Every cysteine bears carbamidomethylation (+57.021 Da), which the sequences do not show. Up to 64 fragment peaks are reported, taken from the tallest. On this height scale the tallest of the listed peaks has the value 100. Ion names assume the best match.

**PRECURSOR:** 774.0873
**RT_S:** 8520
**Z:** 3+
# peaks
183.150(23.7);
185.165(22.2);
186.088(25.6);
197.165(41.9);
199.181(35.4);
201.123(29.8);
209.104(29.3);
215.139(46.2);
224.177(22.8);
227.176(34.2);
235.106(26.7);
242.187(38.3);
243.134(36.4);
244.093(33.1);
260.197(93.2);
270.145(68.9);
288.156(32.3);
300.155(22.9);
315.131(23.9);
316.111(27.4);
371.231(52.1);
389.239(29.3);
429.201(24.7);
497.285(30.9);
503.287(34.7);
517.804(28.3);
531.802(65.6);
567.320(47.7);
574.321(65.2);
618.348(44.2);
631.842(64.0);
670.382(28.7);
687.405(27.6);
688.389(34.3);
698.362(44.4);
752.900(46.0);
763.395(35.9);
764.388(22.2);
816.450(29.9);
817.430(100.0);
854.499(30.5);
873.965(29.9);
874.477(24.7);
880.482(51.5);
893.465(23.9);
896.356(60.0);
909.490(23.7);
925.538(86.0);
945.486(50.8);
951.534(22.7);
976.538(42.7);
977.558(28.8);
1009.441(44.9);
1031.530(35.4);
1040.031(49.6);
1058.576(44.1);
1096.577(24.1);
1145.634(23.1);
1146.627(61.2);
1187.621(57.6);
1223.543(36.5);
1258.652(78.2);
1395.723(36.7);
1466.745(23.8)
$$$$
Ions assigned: b15^2 = 817.430; y2 = 260.197; b9 = 925.538; y11 = 1258.652; b5-H2O^2 = 270.145; b10^2 = 531.802; y5 = 574.321; b12^2 = 631.842; y10 = 1187.621; b3 = 371.231; y8 = 945.486; y19^2 = 1040.031; b11^2 = 567.320; int LE-CO = 215.139; b14^2 = 752.900; y12^2 = 698.362; y9 = 1058.576; b2 = 242.187; y12 = 1395.723; int LE = 243.134; int LL-CO = 199.181; y19-NH3^2 = 1031.530; y4 = 503.287; b13^2 = 688.389; int LL = 227.176; int NE = 244.093; b8 = 854.499; y7 = 816.450; b16^2 = 873.965; y3 = 389.239; int AH = 209.104; b6 = 670.382; y6 = 687.405; int AN = 186.088; int LEGE = 429.201; y20^2 = 1096.577; int ANE = 315.131; y13 = 1466.745; b17^2 = 909.490; int LEG = 300.155; b2-H2O = 224.177
Potential peptides:
- KLEGELLAAHAELEEIANELK [confident]
Calculated mass: 2319.2322 Da; Precursor error: +3.4 ppm; Share of listed intensity explained: 69%; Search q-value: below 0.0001; Protein's organism: Caenorhabditis elegans; Residues whose order the peaks leave open: G4-L6, L7-A8, L20-K21

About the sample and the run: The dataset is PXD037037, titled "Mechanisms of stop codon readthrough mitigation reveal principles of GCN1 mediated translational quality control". Organisms in this study: Caenorhabditis elegans and Homo sapiens. Protease used: trypsin. These are HCD spectra acquired on Q Exactive HF.